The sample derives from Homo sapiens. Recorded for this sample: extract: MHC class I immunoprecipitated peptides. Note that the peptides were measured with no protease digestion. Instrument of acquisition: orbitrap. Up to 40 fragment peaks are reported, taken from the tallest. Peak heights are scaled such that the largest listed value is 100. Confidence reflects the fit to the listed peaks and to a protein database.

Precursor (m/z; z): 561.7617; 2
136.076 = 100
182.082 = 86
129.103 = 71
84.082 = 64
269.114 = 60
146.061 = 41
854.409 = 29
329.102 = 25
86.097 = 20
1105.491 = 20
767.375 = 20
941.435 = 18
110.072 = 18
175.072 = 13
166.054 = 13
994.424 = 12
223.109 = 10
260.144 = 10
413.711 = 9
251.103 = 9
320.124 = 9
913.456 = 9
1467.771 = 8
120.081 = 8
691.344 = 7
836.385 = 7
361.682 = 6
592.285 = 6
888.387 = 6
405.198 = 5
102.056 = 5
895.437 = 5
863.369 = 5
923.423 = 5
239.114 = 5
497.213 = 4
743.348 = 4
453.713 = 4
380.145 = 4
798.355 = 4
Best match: KMKSEYSSY, probability 0.99
Monoisotopic mass: 1121.5063 Da | Error: +2.3 ppm | Explained intensity: 58% | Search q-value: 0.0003 | Protein: Poly(ADP-ribose) glycohydrolase (PARG, Q86W56) | Protein positions: 648-656 | Taxon: Homo sapiens
Peaks accounted for: 182.08 = y1; 269.11 = y2; 863.37 = y7; 994.42 = y8; 260.14 = b2; 767.38 = b6; 854.41 = b7; 941.44 = b8; 251.10 = y2-H2O; 923.42 = b8-H2O; 175.07 = internal SS; 380.15 = internal SEY; 84.08 = imm. K-NH3; 102.06 = imm. E; 136.08 = imm. Y